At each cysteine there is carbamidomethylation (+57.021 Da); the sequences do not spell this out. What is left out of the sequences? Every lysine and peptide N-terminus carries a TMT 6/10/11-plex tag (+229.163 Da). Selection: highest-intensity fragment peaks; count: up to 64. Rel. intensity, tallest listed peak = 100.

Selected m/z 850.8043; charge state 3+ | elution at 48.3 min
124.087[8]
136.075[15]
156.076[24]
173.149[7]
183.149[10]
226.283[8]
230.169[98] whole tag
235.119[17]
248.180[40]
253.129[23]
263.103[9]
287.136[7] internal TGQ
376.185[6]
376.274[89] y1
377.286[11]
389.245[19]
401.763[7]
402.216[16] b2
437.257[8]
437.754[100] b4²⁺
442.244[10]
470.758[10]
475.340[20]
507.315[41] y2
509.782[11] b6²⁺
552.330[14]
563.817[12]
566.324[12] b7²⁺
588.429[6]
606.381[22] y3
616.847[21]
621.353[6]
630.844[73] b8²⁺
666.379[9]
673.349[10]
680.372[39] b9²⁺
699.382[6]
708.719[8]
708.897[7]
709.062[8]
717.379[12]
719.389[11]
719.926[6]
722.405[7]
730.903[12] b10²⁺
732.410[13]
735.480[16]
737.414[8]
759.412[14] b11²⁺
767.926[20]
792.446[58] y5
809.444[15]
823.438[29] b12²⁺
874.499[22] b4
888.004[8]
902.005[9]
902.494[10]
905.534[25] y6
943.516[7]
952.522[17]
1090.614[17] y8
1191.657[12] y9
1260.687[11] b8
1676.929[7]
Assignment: GDKDGSLEVTGQLGEVMK, probability 0.99
Chemical formula: C101[13C]12H191N24[15N]3O36S
Calculated monoisotopic mass: 2549.3979 Da
Bonds covered: 13 of 17
From protein: Lon protease homolog, mitochondrial (LONP1, P36776)
Residues: 794-811
Order not shown by the fragments: G1-D2, K3-D4, G5-S6, G14-E15

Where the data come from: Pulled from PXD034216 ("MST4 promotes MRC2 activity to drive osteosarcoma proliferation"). Taxonomy: Homo sapiens. Experimental condition: strain: SaOS-2; material: osteosarcoma cells; tmt mix: MST4 overexpression and empty vector control, three replicates each. The enzyme used for digestion was trypsin. The instrument in this experiment was Orbitrap Fusion; ions were fragmented by HCD.